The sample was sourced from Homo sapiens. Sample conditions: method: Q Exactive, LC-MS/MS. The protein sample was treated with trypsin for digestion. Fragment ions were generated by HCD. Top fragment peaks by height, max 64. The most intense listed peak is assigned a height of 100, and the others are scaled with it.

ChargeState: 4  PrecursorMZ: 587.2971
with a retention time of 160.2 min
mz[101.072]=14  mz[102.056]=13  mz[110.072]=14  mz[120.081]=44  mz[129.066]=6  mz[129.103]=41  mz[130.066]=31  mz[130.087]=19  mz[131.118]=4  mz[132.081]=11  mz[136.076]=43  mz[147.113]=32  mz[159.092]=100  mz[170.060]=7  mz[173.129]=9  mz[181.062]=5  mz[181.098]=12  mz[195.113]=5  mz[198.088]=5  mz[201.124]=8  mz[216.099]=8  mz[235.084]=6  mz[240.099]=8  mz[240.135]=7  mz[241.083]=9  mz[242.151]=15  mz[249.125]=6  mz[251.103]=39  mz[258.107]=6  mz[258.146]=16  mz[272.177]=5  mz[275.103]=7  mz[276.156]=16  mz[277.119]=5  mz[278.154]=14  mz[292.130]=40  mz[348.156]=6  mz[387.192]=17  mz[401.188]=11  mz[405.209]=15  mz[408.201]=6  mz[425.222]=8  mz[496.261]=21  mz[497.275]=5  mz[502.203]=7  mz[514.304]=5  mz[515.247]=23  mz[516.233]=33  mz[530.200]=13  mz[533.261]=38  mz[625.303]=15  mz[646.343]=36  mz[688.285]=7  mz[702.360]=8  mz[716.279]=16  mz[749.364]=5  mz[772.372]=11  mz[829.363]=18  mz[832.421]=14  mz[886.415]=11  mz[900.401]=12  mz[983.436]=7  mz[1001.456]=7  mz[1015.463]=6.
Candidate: DYNHWLATKSLGQWLQEEK 99%
Mods: none; Molecular formula: C107H156N28O32; Calculated mass: 2345.1440 Da; Intensity explained: 67%; Bond coverage: 10 of 18; Neutral mass: 2345.159 Da; Residues whose order the peaks leave open: D1-H4, K9-Q13, Q16-E17
Annotated peaks: y1 (147.113), y2 (276.156), y4 (533.261), y5 (646.343), y6 (832.421), b4 (530.200), b5 (716.279), b6 (829.363), b7 (900.401), b8 (1001.456), y1-18 (129.103), y1-17 (130.087), y2-18 (258.146), y2-17(2+) (130.066), y3-18 (387.192), y4-18 (515.247), y4-17 (516.233), y6-17(2+) (408.201), b8-18 (983.436), b13-17(2+) (749.364), a2 (251.103), a4 (502.203), a5 (688.285), int. SL-28 (173.129), int. SL (201.124), int. QE-18 (240.099), int. LQ (242.151), int. QE (258.107), Q immonium (101.072), E immonium (102.056), H immonium (110.072), Y immonium (136.076), W immonium (159.092)